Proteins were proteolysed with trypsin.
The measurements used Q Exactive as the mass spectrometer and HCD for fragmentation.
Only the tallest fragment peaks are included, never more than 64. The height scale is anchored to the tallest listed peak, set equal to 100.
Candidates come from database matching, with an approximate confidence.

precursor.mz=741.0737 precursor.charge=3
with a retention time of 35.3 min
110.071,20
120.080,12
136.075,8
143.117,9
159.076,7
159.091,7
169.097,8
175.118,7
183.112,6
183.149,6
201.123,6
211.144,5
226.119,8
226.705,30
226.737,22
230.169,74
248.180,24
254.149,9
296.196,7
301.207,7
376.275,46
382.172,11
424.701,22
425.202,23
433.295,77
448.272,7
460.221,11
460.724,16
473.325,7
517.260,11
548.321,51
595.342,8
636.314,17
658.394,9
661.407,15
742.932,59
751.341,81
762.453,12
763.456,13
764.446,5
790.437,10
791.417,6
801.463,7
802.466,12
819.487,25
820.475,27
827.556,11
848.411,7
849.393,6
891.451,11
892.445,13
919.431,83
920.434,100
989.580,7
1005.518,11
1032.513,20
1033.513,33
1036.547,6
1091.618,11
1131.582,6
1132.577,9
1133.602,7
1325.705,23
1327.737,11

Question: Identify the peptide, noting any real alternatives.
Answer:
  [+229.1629]-AGYDDPAIVTGIGTIDGK[+229.1629] 99%

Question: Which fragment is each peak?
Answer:
- 136.08: immonium Y
- 230.17: whole tag
- 301.21: b1
- 376.28: y1
- 433.30: y2
- 548.32: y3
- 595.34: y10^2+
- 636.31: b4
- 661.41: y4
- 751.34: b5
- 762.45: y5
- 801.46: y6-H2O
- 919.43: b7
- 989.58: y8
- 1032.51: b8
- 1131.58: b9

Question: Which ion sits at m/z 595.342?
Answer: m/z 595.342 = y10^2+; the last 10 residues (VTGIGTIDGK), charge 2+.

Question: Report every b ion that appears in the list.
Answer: b1, b4, b5, b7, b8 and b9.

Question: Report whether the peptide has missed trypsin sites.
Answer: No site was missed.